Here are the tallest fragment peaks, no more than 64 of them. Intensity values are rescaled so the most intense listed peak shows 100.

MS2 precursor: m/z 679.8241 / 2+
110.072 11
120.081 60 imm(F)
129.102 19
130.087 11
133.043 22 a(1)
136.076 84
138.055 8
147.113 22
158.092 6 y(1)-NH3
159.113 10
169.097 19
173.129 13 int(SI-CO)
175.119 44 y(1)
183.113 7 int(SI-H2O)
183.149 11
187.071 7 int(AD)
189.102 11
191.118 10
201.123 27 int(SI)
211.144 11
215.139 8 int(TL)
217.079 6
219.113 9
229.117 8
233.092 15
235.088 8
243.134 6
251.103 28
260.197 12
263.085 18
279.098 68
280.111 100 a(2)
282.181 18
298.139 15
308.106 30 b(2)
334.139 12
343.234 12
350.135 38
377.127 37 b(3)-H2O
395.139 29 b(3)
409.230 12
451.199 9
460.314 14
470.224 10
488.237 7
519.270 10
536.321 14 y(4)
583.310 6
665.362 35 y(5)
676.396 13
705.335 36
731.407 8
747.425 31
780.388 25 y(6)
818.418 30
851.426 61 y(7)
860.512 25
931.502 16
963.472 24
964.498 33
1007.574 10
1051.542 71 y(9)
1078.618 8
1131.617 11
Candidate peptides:
* C(cam)FSIADETLFR | 0.99
Modifications: carbamidomethylation on C1
Calculated monoisotopic mass: 1357.6336 Da
Share of listed intensity explained: 42%
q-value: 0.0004
Measured neutral mass: 1357.634 Da

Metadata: Species in the dataset: Spodoptera frugiperda and Trichoplusia ni. The protein sample was treated with trypsin for digestion. Fragments with a clear isotope pattern were recalculated as singly charged ions.